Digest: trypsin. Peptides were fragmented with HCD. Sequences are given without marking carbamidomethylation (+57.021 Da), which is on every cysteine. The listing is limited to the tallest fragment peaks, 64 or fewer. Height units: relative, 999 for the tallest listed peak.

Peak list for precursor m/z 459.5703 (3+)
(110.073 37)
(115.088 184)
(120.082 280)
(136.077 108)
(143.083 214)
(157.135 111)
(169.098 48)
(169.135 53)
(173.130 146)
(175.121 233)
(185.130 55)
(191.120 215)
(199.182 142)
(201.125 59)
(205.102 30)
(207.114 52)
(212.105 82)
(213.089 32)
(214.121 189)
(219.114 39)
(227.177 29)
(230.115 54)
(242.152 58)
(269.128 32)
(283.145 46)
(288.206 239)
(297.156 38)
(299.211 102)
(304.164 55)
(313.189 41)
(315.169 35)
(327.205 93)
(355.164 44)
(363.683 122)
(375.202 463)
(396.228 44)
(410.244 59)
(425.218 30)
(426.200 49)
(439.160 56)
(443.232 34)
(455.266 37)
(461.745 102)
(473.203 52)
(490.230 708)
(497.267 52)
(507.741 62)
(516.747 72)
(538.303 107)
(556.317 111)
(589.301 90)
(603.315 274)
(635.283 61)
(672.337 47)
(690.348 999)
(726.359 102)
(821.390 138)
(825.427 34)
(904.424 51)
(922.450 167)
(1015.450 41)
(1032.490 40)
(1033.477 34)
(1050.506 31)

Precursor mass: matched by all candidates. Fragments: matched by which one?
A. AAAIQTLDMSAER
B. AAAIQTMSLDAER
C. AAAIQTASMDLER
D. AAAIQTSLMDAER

Pick B, AAAIQTMSLDAER.

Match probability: 0.99
Peak annotations:
115.088 a2
143.083 b2
157.135 int AI-28
173.130 int SL-28
175.121 y1
185.130 int AI
201.125 int SL
212.105 int QT-18
214.121 b3
230.115 int QT
242.152 int IQ
299.211 a4
304.164 y2
313.189 int AIQ
327.205 b4
375.202 y3
455.266 b5
473.203 y4-17
490.230 y4
516.747 y9-18(2+)
538.303 b6-18
556.317 b6
603.315 y5
672.337 y6-18
690.348 y6
821.390 y7
904.424 y8-18
1032.490 y9-18
1033.477 y9-17
1050.506 y9